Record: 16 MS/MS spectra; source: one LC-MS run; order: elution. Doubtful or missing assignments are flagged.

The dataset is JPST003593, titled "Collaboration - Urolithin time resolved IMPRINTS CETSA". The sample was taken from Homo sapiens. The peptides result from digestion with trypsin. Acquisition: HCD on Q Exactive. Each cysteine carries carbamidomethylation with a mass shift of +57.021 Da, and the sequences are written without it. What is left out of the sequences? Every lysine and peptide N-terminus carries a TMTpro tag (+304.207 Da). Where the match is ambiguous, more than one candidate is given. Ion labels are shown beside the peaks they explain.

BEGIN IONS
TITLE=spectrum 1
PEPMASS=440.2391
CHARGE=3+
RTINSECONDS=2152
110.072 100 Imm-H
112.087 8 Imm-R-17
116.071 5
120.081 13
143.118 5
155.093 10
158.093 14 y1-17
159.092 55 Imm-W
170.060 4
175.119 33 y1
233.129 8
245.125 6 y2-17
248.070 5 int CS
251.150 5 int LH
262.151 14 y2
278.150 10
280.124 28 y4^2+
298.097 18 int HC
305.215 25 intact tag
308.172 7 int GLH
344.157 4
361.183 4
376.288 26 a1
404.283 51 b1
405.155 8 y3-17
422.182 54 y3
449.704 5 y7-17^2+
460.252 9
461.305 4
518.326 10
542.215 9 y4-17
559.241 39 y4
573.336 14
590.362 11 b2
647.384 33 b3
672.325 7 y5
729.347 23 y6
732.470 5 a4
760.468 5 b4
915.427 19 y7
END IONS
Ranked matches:
- VWGLHCSR, 99%
Modified residues: only the fixed ones; Monoisotopic mass: 1317.6937 Da; Error: +1.4 ppm; Precursor neutral mass: 1317.695 Da

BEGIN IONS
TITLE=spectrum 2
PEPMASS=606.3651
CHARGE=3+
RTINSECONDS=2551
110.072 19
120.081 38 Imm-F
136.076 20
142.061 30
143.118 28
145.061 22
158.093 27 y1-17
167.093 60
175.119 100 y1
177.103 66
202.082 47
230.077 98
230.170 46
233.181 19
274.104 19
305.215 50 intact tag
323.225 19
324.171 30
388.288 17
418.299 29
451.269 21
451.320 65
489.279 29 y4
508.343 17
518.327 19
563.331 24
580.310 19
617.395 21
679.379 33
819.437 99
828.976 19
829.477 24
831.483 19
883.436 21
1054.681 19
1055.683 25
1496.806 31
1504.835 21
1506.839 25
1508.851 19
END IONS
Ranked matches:
- TKFTIENVTR, 60%
- another sequence or form, 40%
Precursor neutral mass: 1816.073 Da

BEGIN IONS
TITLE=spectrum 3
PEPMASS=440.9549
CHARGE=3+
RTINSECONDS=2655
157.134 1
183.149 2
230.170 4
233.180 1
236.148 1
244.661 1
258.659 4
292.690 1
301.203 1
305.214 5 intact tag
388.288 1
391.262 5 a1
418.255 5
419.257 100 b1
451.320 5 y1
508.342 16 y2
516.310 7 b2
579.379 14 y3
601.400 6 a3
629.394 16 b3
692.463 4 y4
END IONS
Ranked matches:
- NPLIAGK, 99%
Modified residues: only the fixed ones; Monoisotopic mass: 1319.8422 Da; Error: +0.5 ppm; Precursor neutral mass: 1319.843 Da

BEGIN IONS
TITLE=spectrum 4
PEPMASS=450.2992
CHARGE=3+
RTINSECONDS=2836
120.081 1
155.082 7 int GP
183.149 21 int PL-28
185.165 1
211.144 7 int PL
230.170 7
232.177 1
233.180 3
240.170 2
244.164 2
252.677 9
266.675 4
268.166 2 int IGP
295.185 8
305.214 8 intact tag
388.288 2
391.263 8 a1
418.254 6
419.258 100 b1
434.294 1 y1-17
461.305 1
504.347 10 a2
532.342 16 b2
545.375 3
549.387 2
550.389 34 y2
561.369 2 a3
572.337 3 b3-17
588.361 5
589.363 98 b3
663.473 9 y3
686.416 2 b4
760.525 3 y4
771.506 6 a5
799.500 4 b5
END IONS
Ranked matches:
- NIGPLVK, 99%
Modified residues: only the fixed ones; Monoisotopic mass: 1347.8735 Da; Error: +1.7 ppm; Precursor neutral mass: 1347.876 Da

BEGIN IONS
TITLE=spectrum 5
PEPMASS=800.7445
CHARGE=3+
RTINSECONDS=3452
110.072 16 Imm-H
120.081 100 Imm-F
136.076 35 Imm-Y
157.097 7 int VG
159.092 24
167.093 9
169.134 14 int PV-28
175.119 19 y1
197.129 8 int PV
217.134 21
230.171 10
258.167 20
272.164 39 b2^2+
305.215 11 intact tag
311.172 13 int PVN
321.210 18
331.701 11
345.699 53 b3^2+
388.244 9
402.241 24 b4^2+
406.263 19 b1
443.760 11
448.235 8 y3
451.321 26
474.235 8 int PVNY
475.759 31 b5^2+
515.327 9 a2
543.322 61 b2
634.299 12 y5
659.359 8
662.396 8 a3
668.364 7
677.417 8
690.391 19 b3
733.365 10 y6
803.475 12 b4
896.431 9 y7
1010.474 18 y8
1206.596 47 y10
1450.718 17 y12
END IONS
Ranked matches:
- THFLM[+15.9949]PFPVNYVGECIR, 99%
Modified residues: oxidation on M5; Monoisotopic mass: 2399.2091 Da; Error: +1.1 ppm; Precursor neutral mass: 2399.212 Da

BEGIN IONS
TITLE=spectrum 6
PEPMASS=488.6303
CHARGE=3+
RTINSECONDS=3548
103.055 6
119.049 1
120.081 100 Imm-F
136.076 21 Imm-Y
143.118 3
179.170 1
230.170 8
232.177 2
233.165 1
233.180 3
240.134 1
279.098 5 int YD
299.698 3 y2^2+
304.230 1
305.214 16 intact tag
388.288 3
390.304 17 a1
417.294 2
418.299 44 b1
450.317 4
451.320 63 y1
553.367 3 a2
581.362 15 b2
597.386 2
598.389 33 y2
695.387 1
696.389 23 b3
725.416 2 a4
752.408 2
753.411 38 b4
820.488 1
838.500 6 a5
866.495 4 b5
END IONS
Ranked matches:
- LYDGLFK, 99%
Modified residues: only the fixed ones; Monoisotopic mass: 1462.8681 Da; Error: +0.7 ppm; Precursor neutral mass: 1462.869 Da

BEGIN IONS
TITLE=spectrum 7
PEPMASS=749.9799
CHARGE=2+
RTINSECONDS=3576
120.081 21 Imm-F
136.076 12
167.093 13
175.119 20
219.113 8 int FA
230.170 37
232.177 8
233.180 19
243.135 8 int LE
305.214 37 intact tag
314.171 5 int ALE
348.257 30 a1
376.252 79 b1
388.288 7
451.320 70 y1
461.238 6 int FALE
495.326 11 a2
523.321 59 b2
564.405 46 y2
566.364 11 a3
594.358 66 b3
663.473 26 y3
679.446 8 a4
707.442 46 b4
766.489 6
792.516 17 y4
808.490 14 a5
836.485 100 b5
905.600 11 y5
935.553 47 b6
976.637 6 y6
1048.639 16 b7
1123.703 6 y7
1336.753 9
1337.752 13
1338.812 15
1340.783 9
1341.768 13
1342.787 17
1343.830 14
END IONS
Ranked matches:
- AFALEVIK, 99%
Modified residues: only the fixed ones; Monoisotopic mass: 1497.9416 Da; Error: +2.4 ppm; Precursor neutral mass: 1497.945 Da

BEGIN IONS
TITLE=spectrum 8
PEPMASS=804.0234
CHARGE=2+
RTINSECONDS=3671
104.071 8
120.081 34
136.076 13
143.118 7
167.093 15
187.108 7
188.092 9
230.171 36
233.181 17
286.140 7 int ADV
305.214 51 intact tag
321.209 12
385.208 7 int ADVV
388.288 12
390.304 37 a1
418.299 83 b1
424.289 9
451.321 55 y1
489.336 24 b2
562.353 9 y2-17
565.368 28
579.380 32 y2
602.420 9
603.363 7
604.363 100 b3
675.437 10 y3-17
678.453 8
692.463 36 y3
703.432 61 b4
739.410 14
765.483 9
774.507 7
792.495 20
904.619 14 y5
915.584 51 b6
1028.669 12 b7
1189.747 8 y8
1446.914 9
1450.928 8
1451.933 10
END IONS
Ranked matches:
- IADVVLLQK, 99%
Modified residues: only the fixed ones; Monoisotopic mass: 1606.0315 Da; Error: +0.5 ppm; Precursor neutral mass: 1606.032 Da

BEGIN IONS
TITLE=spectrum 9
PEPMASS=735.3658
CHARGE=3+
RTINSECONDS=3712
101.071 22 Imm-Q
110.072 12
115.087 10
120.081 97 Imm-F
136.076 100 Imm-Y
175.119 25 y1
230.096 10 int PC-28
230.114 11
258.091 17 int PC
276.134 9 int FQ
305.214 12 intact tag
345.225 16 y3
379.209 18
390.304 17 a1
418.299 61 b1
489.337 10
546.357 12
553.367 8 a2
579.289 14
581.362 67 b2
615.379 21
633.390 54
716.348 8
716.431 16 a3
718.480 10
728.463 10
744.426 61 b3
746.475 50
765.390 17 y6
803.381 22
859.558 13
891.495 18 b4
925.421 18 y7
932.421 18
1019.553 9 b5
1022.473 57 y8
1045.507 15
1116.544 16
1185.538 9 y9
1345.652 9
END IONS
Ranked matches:
- LYYFQYPCYQEGLR, 99%
Modified residues: only the fixed ones; Monoisotopic mass: 2203.0733 Da; Error: +1.0 ppm; Precursor neutral mass: 2203.076 Da
Likely co-fragmented peptide: LAGSLLTQALESHAEGFR/3 at m/z 735.41, with y3 379.209, b2 489.337, b3 546.357, y5 579.289, b4 633.390, y6 716.348, b5 746.475, y7 803.381, b6 859.558, y8 932.421, y9 1045.507, y10 1116.544, y12 1345.652

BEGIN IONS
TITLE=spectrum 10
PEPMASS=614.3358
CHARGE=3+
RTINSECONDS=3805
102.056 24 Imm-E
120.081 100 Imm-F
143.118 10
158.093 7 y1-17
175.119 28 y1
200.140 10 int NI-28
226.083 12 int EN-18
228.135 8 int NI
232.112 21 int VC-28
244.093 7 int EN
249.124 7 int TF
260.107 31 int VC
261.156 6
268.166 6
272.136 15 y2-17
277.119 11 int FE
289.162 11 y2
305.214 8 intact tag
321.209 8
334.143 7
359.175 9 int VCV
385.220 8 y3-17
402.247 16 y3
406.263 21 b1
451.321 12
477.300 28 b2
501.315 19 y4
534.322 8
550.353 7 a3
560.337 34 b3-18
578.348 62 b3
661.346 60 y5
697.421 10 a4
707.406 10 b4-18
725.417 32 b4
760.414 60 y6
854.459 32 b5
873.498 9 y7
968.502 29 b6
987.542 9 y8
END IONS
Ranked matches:
- TATFENIVCVLNR, 99%
Modified residues: only the fixed ones; Monoisotopic mass: 1839.9838 Da; Error: +1.0 ppm; Precursor neutral mass: 1839.986 Da

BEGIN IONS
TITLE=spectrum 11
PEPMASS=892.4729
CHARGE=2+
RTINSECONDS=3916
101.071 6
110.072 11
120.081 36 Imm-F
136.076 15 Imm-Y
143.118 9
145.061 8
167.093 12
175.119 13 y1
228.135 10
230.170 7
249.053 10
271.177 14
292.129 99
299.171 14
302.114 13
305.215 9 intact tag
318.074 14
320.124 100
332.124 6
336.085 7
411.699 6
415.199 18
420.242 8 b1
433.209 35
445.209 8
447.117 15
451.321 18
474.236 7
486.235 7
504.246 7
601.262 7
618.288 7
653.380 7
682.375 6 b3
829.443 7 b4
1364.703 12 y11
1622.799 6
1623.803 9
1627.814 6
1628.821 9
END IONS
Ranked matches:
- DYVFYLAVGNYR, 90%
Modified residues: only the fixed ones; Monoisotopic mass: 1782.9266 Da; Error: +2.6 ppm; Precursor neutral mass: 1782.931 Da

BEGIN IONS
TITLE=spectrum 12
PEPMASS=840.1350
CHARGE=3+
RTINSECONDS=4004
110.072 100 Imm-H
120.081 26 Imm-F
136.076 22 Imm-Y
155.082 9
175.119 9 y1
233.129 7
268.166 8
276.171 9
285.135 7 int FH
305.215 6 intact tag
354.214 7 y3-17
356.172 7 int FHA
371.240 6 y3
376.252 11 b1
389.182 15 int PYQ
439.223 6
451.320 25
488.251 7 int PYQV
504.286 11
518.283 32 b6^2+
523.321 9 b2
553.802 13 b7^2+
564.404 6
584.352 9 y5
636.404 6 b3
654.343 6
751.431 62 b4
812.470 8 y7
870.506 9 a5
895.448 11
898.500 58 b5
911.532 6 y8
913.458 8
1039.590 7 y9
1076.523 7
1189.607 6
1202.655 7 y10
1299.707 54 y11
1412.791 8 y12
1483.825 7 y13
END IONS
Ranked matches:
- AFLDFHALPYQVVEVNPVR, 99%
Modified residues: only the fixed ones; Monoisotopic mass: 2517.3705 Da; Error: +5.0 ppm; Precursor neutral mass: 2517.383 Da

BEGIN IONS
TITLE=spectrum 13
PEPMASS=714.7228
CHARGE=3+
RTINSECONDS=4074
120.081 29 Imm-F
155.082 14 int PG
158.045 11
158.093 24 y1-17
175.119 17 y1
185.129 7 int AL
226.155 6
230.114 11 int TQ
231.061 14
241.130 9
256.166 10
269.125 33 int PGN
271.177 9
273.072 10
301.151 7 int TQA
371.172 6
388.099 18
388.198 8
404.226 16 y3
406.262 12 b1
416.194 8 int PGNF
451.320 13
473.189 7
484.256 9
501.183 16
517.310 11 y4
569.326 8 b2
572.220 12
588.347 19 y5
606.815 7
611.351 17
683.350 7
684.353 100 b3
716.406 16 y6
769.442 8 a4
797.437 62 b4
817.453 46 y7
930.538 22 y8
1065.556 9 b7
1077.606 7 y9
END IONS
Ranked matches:
- TYDLPGNFLTQALTQR, 99%
Modified residues: only the fixed ones; Monoisotopic mass: 2141.1442 Da; Error: +1.1 ppm; Precursor neutral mass: 2141.147 Da

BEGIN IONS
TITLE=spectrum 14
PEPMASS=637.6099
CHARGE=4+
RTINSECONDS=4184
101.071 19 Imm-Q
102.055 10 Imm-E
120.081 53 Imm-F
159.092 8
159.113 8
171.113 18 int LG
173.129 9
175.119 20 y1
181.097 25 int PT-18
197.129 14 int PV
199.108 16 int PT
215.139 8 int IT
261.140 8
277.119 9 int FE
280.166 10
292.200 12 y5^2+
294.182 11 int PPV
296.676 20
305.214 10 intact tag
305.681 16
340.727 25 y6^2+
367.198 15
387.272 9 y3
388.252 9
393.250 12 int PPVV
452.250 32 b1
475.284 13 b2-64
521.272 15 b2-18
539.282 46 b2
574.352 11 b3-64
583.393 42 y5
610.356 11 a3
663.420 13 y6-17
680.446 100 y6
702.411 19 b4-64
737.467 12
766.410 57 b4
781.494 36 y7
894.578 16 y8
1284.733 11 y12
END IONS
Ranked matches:
- M[+15.9949]SVQPTVSLGGFEITPPVVLR, 99%
Modified residues: oxidation on M1; Monoisotopic mass: 2546.4103 Da; Error: +0.1 ppm; Precursor neutral mass: 2546.410 Da

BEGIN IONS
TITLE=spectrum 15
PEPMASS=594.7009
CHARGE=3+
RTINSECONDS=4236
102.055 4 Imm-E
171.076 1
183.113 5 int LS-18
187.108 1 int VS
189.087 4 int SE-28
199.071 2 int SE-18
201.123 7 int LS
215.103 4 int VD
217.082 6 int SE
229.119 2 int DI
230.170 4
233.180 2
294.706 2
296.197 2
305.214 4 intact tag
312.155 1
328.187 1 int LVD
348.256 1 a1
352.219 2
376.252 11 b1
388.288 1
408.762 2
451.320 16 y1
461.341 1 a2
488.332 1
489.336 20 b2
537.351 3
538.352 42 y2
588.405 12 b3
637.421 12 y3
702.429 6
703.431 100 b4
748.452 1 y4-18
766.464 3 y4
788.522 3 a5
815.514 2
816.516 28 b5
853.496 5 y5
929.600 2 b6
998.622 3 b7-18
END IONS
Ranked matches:
- ALVDILSEVSK, 99%
Modified residues: only the fixed ones; Monoisotopic mass: 1781.0795 Da; Error: +0.7 ppm; Precursor neutral mass: 1781.081 Da

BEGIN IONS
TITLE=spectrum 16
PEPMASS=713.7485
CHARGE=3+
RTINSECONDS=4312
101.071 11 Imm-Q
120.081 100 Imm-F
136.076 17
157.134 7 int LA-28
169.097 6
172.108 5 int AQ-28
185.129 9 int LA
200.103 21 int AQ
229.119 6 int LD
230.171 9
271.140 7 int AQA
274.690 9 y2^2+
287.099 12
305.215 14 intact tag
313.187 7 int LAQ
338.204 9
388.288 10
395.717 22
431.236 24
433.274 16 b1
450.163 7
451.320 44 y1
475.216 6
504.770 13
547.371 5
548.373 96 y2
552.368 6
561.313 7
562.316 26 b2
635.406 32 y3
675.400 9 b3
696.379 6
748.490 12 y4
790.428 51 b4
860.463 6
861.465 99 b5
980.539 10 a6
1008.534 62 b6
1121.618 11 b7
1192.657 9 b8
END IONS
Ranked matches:
- QELDAFLAQALSPK, 99%
Modified residues: only the fixed ones; Monoisotopic mass: 2138.2233 Da; Error: +0.2 ppm; Precursor neutral mass: 2138.224 Da